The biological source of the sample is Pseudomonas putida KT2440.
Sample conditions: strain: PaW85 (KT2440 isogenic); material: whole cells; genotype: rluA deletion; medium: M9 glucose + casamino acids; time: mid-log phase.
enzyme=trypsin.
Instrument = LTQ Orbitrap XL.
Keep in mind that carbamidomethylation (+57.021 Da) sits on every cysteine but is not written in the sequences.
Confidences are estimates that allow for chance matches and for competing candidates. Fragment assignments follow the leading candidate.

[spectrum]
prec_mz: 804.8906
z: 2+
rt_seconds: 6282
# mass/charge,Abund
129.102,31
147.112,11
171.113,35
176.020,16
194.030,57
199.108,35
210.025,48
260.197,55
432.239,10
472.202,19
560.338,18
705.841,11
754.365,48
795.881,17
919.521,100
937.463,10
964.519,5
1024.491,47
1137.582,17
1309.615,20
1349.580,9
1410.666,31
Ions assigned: y1 = 147.112, y2 = 260.197, y4 = 432.239, y5 = 560.338, y8 = 937.463, y9 = 1024.491, y10 = 1137.582, y12 = 1309.615, y13 = 1410.666, y13++ = 705.841, y14++ = 754.365, b2 = 199.108, b5 = 472.202, b13 = 1349.580, y1-H2O = 129.102, a2 = 171.113, parent-H2O++ = 795.881
Possible peptides:
#1 TPTGDLSFDDKGDLK (high)
Modifications: none
Elemental formula: C69H109N17O27
Calculated mass: 1607.7679 Da
Precursor error: -0.8 ppm
Share of listed intensity explained: 65%
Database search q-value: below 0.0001
Source protein: Branched-chain amino acids ABC transporter-periplasmic leucine binding subunit (livK, Q88NR4)
Species: Pseudomonas putida
Observed mass: 1607.767 Da